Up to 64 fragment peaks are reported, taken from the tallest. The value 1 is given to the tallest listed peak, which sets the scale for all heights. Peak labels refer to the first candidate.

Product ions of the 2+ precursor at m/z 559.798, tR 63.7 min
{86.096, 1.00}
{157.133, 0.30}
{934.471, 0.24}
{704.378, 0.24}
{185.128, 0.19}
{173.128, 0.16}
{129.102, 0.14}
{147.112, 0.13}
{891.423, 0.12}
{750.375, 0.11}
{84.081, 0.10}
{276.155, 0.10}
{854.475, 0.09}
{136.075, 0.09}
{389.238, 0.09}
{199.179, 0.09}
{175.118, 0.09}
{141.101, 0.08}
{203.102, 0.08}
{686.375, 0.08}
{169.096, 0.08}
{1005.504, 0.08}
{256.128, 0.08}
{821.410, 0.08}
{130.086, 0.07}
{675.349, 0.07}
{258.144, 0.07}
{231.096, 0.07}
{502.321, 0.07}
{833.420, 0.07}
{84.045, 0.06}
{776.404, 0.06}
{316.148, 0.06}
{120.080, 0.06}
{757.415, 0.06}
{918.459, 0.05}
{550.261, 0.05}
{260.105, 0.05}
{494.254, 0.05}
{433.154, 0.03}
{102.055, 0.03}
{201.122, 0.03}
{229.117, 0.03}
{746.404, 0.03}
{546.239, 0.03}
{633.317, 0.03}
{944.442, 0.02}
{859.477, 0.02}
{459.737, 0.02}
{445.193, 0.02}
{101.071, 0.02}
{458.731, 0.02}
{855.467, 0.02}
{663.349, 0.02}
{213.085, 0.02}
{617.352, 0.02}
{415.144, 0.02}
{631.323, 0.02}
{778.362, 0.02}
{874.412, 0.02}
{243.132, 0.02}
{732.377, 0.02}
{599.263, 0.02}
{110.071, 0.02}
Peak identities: Imm-E-18 at 84.045, Imm-K-17 at 84.081, Imm-L/I at 86.096, Imm-E at 102.055, y1-18 at 129.102, y1-17 at 130.086, y1 at 147.112, a2 at 157.133, b2 at 185.128, internal DL-28 at 201.122, internal TE-28 at 203.102, internal TE-18 at 213.085, internal DL at 229.117, internal TE at 231.096, internal LE at 243.132, y2-18 at 258.144, y2 at 276.155, internal SDL at 316.148, y3 at 389.238, internal TESD at 433.154, internal ESDL at 445.193, y8-18^2+ at 458.731, y9-18^2+ at 494.254, y4 at 502.321, b6-18 at 599.263, y5 at 617.352, y6-18 at 686.375, y6 at 704.378, y7 at 833.420, y8 at 934.471, y9 at 1005.504
Candidate: LATESDLLEK
Conf.: 99%
Mods: none
Formula: C48H83N11O19
Calculated mass: 1117.5867 Da
Intensity explained: 66%
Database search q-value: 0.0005
Species: Mytilus edulis

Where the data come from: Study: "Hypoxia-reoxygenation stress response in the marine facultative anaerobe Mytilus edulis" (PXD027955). This one is from Mytilus edulis. The sample: material: digestive gland mitochondria; extract: phosphoprotein enrichment; treatment: normoxic control. Cleaved with trypsin. Data were collected on Q Exactive.